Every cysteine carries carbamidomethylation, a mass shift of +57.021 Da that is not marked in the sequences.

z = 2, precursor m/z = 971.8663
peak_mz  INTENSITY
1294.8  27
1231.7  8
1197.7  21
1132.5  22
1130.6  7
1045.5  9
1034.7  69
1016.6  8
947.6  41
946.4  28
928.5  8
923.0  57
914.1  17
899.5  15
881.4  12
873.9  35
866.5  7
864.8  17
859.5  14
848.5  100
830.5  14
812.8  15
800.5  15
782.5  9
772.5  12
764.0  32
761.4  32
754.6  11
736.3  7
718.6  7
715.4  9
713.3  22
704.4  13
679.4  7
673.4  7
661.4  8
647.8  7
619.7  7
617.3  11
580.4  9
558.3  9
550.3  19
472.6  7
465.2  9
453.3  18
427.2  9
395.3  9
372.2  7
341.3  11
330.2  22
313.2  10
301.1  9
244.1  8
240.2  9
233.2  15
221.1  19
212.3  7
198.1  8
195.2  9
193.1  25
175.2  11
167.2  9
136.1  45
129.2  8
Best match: GYYS[Phospho]PYSVSGSGSTAGS[Phospho]R [0.95]
Modified residues: phosphorylation on S4 and phosphorylation on S17; Calculated mass: 1941.7183 Da; Mass error: -0.1 ppm; Intensity explained: 63%; Bonds covered: 7 of 17; Precursor neutral mass: 1941.718 Da
Labelled peaks:
| m/z | ion |
|---|---|
| 175.2 | y1 +R |
| 715.4 | y7 |
| 859.5 | y9 +GS |
| 946.4 | y10 +S |
| 1045.5 | y11 +V |
| 1132.5 | y12 +S |
| 221.1 | b2 +GY |
| 244.1 | y2-H3PO4 |
| 301.1 | y3-H3PO4 |
| 372.2 | y4-H3PO4 |
| 617.3 | y7-H3PO4 |
| 704.4 | y8-H3PO4 |
| 761.4 | y9-H3PO4 |
| 848.5 | y10-H3PO4 |
| 928.5 | y10-H2O |
| 947.6 | y11-H3PO4 |
| 1034.7 | y12-H3PO4 |
| 1197.7 | y13-H3PO4 |
| 1294.8 | y14-H3PO4 |
| 647.8 | y14-H3PO4++ |
| 453.3 | b4-H3PO4 |
| 550.3 | b5-H3PO4 |
| 713.3 | b6-H3PO4 |
| 800.5 | b7-H3PO4 |
| 899.5 | b8-H3PO4 |
| 1130.6 | b11-H3PO4 |
| 193.1 | a2 |
| 923.0 | prec-H3PO4++ |
| 136.1 | immonium Y |

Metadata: Species: Homo sapiens. Sample details: material: fresh frozen brain tissue; clinical group: glioblastoma multiforme. What were the spectra measured on? Orbitrap Fusion Lumos. Fragment tolerance: 0.5 m/z.